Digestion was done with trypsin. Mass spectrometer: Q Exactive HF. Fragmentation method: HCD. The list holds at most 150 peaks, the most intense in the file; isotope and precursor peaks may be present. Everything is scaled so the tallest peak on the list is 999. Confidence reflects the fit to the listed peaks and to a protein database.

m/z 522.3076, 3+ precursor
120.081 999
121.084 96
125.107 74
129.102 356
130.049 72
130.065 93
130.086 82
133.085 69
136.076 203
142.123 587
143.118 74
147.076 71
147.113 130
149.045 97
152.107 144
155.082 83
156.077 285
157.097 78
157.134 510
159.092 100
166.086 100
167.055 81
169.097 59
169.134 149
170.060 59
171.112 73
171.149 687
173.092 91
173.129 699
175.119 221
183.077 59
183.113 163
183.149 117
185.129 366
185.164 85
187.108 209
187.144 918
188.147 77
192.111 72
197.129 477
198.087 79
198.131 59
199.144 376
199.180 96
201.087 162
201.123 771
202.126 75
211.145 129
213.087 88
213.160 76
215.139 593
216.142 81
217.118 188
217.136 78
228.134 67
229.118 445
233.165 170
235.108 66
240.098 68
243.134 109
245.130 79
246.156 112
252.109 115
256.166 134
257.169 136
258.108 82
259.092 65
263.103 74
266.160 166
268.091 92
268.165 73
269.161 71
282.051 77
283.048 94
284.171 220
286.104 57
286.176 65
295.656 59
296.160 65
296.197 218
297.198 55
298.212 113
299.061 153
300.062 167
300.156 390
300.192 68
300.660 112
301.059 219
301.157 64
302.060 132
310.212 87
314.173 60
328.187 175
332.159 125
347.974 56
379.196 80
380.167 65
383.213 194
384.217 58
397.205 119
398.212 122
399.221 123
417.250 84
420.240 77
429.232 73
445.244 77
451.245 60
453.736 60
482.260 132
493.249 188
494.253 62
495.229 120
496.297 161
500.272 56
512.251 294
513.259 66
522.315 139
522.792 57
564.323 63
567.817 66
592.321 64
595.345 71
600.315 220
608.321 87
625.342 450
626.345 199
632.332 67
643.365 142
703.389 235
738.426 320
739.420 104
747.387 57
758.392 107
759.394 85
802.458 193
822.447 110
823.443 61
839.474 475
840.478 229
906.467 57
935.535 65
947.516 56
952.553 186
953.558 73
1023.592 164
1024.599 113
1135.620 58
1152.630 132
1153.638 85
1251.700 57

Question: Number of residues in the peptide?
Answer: Residue count: 14.

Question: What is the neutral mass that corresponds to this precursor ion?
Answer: The value is 1563.901 Da, the product of (m/z − 1.00728) and 3.

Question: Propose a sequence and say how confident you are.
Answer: ITVVEALTLLNNHK
Probability correct: 99%
Other candidates: -

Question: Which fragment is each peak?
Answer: 129.102: y1-H2O; 130.086: y1-NH3; 147.113: y1; 187.144: a2; 188.147: a2 M+1; 197.129: b2-H2O; 198.131: b2-H2O M+1; 215.139: b2; 216.142: b2 M+1; 266.160: y2-H2O; 268.165: int(ALT-H2O); 284.171: y2; 286.176: int(ALT); 296.160: int(EAL-H2O); 296.197: b3-H2O; 297.198: b3-H2O M+1; 300.156: int(VEA); 300.192: int(TVV); 314.173: int(EAL); 328.187: int(VVE); 398.212: y3; 399.221: int(VVEA); 420.240: y7++; 429.232: int(TVVE); 495.229: y4-NH3; 512.251: y4; 513.259: y4 M+1; 567.817: y10-H2O++; 595.345: b6-H2O; 608.321: y5-NH3; 625.342: y5; 626.345: y5 M+1; 738.426: y6; 822.447: y7-NH3; 839.474: y7; 840.478: y7 M+1; 935.535: y8-NH3; 952.553: y8; 953.558: y8 M+1; 1023.592: y9; 1024.599: y9 M+1; 1135.620: y10-NH3; 1152.630: y10; 1153.638: y10 M+1; 1251.700: y11